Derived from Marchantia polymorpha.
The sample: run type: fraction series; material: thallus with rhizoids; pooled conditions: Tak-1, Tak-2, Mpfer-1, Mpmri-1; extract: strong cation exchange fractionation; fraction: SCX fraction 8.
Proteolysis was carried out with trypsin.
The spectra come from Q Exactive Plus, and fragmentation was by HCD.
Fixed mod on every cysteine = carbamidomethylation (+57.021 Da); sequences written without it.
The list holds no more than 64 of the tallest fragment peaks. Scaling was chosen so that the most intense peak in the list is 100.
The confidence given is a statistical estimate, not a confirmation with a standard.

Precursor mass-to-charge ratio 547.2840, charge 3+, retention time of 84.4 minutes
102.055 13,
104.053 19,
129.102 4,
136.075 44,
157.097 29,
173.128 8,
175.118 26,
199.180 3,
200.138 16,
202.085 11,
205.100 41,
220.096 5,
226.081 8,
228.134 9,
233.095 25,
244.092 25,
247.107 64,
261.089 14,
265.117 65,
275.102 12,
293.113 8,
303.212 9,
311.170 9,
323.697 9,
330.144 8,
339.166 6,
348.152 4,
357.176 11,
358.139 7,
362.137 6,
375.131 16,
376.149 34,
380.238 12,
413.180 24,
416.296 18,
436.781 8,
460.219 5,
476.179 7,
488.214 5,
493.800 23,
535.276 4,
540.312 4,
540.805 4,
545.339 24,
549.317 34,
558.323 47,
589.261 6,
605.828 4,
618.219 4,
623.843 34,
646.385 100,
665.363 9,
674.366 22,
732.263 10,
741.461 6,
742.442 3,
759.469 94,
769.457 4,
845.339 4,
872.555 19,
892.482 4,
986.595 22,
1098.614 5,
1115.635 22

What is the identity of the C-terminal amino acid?
R, arginine.

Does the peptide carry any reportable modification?
No modification to report.

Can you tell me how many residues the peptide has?
Number of residues: 13.

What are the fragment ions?
* 175.12 = y1
* 303.21 = y2
* 416.30 = y3
* 545.34 = y4
* 646.39 = y5
* 323.70 = y5²⁺
* 759.47 = y6
* 380.24 = y6²⁺
* 872.56 = y7
* 436.78 = y7²⁺
* 986.60 = y8
* 493.80 = y8²⁺
* 1115.64 = y9
* 558.32 = y9²⁺
* 623.84 = y10²⁺
* 674.37 = y11²⁺
* 293.11 = b2
* 200.14 = y3-NH3²⁺
* 741.46 = y6-H2O
* 742.44 = y6-NH3
* 1098.61 = y9-NH3
* 549.32 = y9-H2O²⁺
* 665.36 = y11-H2O²⁺
* 275.10 = b2-H2O
* 376.15 = b3-H2O
* 102.06 = a1
* 265.12 = a2
* 205.10 = internal TM-CO
* 226.08 = internal EN-H2O
* 228.13 = internal NI
* 233.10 = internal TM
* 244.09 = internal EN
* 261.09 = internal ME
* 339.17 = internal ENI-H2O
* 357.18 = internal ENI
* 362.14 = internal TME
* 375.13 = internal MEN
* 476.18 = internal TMEN
* 488.21 = internal MENI
* 104.05 = Imm-M
* 136.08 = Imm-Y

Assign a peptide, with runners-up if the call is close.
EYTMENILTELKR (99%)

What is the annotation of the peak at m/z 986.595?
It is y8 at m/z 986.595: the last 8 residues (NILTELKR), charge 1+.